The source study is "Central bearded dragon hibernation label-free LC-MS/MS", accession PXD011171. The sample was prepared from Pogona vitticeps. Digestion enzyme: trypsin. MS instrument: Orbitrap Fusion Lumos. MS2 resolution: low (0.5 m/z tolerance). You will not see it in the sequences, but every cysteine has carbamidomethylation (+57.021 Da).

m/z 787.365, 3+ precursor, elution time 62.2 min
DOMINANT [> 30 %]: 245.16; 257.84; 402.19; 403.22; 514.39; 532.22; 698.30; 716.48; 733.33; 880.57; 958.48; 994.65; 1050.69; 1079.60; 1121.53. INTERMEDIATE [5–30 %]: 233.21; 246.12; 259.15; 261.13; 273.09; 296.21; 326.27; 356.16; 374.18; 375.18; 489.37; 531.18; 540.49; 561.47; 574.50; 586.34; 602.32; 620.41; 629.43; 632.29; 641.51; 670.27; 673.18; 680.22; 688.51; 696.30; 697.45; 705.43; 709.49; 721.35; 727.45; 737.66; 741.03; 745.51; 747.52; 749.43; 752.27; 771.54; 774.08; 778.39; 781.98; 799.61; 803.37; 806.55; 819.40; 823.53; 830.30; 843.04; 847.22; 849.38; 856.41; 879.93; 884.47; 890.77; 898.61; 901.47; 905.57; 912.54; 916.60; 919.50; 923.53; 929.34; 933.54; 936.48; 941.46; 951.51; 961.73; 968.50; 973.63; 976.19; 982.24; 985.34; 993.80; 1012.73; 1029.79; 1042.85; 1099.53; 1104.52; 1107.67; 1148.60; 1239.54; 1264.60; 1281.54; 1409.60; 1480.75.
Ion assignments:
y5	514.39
y10	958.48
y19++	1050.69
y7	716.48
y20+++	733.33
y5++	257.84
b4++	245.16
b9	1079.60
y11	1121.53
y17++	936.48
b3	374.18
y9	901.47
y15++	806.55
b6	749.43
y12	1281.54
b8	951.51
y14++	741.03
y12++	641.51
y16++	879.93
b10	1239.54
y6	629.43
b4	489.37
a8	923.53
y13++	705.43
b10++	620.41
b5	602.32
y9-NH3	884.47
b8-H2O	933.54
y12-NH3	1264.60
y11++	561.47
a2	233.21
y14	1480.75
b2	261.13
y13	1409.60
Sequence: YPLDLFMAQCYGNASDPGKGR
Confidence: 0.99
Other possibilities: none close
Elemental formula: C103H154N28O32S2
Calculated monoisotopic mass: 2359.0725 Da
Protein: 2-oxoisovalerate dehydrogenase subunit alpha (BCKDHA, A0ABM5ET01)
Residues: 165-185
Measured neutral mass: 2359.073 Da
Residues whose order the peaks leave open: N13-A14, P17-R21